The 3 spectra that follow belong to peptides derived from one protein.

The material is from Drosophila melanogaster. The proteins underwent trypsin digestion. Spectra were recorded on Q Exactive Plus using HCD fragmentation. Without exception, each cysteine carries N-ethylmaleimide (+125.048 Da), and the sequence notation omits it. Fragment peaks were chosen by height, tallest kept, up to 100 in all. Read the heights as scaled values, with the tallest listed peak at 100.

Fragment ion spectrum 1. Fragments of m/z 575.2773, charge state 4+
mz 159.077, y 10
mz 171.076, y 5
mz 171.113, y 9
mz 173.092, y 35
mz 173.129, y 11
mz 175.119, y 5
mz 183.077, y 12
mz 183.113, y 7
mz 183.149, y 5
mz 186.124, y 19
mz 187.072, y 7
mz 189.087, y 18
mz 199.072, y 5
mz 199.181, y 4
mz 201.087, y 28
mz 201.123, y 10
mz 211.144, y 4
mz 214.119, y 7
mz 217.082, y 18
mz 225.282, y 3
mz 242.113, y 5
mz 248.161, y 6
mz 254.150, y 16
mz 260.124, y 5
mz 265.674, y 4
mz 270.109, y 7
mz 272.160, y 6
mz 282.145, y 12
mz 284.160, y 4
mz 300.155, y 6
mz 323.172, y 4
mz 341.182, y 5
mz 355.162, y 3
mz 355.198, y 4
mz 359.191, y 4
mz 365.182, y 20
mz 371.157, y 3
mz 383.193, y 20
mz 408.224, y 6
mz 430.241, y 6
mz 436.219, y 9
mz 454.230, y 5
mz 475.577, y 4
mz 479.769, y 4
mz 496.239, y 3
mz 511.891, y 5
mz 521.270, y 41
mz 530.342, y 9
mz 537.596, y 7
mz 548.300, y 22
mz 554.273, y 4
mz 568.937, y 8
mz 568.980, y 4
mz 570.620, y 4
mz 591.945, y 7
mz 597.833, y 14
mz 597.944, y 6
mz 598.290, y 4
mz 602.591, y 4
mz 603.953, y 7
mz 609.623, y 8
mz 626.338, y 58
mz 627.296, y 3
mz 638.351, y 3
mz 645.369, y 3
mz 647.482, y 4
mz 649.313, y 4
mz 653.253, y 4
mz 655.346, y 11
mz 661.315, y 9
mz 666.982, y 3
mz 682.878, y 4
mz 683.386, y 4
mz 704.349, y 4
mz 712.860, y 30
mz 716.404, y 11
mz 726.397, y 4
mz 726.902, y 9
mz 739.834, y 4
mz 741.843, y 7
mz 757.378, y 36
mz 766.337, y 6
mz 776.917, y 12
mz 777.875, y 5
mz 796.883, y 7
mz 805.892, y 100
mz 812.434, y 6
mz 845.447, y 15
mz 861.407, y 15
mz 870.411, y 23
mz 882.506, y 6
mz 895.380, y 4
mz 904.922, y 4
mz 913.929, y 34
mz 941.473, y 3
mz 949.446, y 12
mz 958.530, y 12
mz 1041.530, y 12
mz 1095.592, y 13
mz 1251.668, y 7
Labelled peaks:
- y14++, 805.892
- a2, 173.092
- y16++, 913.929
- y12++, 712.860
- b2, 201.087
- y15++, 870.411
- y9++, 548.300
- b4-H2O, 383.193
- SE-CO internal, 189.087
- SE internal, 217.082
- y7, 845.447
- y15-H2O++, 861.407
- y10++, 597.833
- y9, 1095.592
- b2-H2O, 183.077
- y17++, 949.446
- b3-H2O, 282.145
- y8, 958.530
- y6, 716.404
- VT-CO internal, 173.129
- y11++, 655.346
- VT internal, 201.123
- AS internal, 159.077
- y4, 530.342
- y16+++, 609.623
- y14-H2O++, 796.883
- VT-H2O internal, 183.113
- EG internal, 187.072
- y14+++, 537.596
- b3, 300.155
- a3, 272.160
- SE-H2O internal, 199.072
- TAS-H2O internal, 242.113
- b5-H2O, 454.230
- TAS internal, 260.124
- y16-H2O++, 904.922
- y8++, 479.769
- y12-NH3++, 704.349
- y4++, 265.674
- y12+++, 475.577
- y5, 645.369
- y18+++, 666.982
Putative peptide: EAVTASEGEDDVHLEADNIRK 99%
Looks chimeric with: VATSIPLPEQKEPASR [z=3] - b2 171.113, y1 175.119, b4 359.191, y4 430.241, y9 1041.530, y11 1251.668

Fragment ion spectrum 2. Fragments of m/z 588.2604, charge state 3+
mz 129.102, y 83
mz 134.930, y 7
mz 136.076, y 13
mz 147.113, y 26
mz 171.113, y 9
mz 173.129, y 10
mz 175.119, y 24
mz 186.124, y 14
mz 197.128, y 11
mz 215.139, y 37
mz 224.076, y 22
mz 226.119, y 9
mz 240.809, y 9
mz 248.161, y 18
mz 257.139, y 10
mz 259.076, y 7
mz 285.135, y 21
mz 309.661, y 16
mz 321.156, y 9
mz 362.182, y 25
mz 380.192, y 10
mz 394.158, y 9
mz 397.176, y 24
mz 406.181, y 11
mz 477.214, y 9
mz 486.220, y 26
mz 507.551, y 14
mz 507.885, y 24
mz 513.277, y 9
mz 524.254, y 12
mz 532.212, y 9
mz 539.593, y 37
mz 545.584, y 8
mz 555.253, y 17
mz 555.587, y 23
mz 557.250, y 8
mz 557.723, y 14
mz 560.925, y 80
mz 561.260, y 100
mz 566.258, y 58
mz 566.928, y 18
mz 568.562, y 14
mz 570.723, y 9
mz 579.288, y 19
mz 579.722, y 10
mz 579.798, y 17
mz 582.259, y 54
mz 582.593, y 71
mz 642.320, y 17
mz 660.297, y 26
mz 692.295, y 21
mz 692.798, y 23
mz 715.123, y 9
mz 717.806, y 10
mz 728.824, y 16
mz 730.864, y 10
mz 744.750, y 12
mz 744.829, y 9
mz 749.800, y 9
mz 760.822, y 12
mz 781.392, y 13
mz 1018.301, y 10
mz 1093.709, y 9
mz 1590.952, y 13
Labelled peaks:
- y1-H2O, 129.102
- prec-H2O+++ M+1, 582.593
- prec-H2O+++, 582.259
- a2, 215.139
- y10-CH4SO++, 660.297
- y1, 147.113
- b3-H2O, 362.182
- y11+++ M+1, 507.885
- b6-H2O++, 397.176
- y10++ M+1, 692.798
- y10++, 692.295
- y2, 248.161
- prec-CH4SO+++, 566.928
- y5, 642.320
- y11-CH4SO++, 728.824
- y11+++, 507.551
- imm Y, 136.076
- y11++, 760.822
- b6++, 406.181
- b3, 380.192
- y4++, 257.139
- y4, 513.277
- b11-NH3++, 749.800
Putative peptide: ELHFHM[+15.9949]YM[+15.9949]EHQTK 99%

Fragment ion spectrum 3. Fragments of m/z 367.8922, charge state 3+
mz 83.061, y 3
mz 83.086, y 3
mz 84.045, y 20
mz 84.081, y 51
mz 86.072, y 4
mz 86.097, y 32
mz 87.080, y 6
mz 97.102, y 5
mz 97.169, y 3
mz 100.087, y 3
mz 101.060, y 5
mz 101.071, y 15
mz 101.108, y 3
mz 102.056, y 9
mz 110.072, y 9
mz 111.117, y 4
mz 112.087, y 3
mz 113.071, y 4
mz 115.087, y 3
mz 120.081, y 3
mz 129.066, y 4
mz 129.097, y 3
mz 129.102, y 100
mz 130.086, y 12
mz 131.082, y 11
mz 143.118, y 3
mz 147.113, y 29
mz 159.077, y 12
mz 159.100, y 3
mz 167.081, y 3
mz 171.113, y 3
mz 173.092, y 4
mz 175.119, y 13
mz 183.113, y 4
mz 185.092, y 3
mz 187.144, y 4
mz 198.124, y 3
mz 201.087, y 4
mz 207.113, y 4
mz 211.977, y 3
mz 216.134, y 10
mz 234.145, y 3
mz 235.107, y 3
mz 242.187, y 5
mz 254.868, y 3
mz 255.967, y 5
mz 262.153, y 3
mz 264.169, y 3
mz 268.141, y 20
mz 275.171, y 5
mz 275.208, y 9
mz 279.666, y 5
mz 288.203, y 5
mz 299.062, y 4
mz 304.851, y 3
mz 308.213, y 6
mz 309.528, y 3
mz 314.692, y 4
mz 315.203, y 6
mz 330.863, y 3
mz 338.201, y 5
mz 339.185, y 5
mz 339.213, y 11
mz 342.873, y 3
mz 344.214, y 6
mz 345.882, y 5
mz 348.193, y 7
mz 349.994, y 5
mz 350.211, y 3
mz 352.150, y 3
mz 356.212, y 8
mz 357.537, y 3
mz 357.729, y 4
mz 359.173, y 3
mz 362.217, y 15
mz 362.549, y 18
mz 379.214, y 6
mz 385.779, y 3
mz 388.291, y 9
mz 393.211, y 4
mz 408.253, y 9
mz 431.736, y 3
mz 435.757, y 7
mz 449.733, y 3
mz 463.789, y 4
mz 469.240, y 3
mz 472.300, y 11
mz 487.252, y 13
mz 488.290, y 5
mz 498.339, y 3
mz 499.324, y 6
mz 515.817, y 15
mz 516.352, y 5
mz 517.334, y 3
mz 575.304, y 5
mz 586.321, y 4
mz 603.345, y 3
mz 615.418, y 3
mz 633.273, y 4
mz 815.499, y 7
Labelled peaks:
- y1-H2O, 129.102
- imm K-NH3, 84.081
- imm L/I, 86.097
- y1, 147.113
- imm E-H2O, 84.045
- prec-NH3+++ M+1, 362.549
- prec-NH3+++, 362.217
- y9++, 515.817
- imm Q, 101.071
- b5, 487.252
- b2, 159.077
- y1-NH3, 130.086
- y8++, 472.300
- a2, 131.082
- imm E, 102.056
- y7++, 408.253
- y3, 388.291
- y2, 275.208
- y7, 815.499
- y9+++, 344.214
- y4-NH3, 499.324
- y8+++, 315.203
- y5++, 308.213
- y4, 516.352
- y8-NH3++, 463.789
- b6, 586.321
- y4-H2O, 498.339
- y5, 615.418
- b5-H2O, 469.240
- imm K, 101.108
Putative peptide: ASKAEVQIKK 99%

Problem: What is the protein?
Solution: Centrosome-associated zinc finger protein Cp190 (Cp190, Q24478).

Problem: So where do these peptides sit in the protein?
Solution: ELHFHMYMEHQTK (519-531), ASKAEVQIKK (895-904), EAVTASEGEDDVHLEADNIRK (933-953).

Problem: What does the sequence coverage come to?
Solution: Out of 1096 residues, 44; that is 4%.